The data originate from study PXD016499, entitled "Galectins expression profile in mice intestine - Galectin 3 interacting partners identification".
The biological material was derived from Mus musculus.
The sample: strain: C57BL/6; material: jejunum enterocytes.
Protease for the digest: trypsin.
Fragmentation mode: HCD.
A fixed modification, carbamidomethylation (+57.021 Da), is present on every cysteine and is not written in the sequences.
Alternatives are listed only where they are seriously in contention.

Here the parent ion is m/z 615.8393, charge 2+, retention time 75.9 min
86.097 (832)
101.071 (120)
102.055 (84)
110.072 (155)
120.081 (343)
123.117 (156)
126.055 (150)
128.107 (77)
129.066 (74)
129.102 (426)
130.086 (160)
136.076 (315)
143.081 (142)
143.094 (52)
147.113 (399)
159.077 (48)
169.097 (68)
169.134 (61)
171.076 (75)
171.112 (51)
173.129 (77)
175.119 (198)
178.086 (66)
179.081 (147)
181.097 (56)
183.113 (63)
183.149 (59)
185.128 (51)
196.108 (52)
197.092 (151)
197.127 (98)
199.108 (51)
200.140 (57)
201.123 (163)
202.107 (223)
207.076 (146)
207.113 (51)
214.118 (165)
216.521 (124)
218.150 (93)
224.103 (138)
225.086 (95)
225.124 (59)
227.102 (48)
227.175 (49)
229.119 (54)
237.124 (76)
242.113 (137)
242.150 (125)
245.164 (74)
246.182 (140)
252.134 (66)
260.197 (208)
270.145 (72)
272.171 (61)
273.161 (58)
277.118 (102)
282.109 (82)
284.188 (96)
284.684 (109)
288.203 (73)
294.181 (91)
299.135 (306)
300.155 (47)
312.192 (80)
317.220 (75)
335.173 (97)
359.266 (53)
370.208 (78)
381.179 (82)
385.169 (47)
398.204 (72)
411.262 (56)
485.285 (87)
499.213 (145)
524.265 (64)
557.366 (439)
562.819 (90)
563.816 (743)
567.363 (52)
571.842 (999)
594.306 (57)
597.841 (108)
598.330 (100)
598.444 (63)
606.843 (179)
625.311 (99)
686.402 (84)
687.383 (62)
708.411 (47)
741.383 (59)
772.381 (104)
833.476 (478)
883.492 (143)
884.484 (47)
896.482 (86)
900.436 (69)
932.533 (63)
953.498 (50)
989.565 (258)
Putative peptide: [+42.0106]-QAGVFEPTIVK, probability 75%
Peak annotations: immonium L/I (86.10) | y7 (833.48) | y5 (557.37) | y1-H2O (129.10) | y1 (147.11) | immonium F (120.08) | b3 (299.14) | y9 (989.57) | a2 (214.12) | y1-NH3 (130.09) | a1 (143.08) | y2 (246.18) | b2-H2O (224.10) | b2 (242.11) | immonium Q (101.07) | b2-NH3 (225.09) | internal-PTI-H2O (294.18) | immonium E (102.06) | y6 (686.40) | b4-NH3 (381.18) | b3-NH3 (282.11) | internal-PTI (312.19) | a4 (370.21) | b1 (171.08) | b4 (398.20) | internal-PTIV (411.26) | y3 (359.27)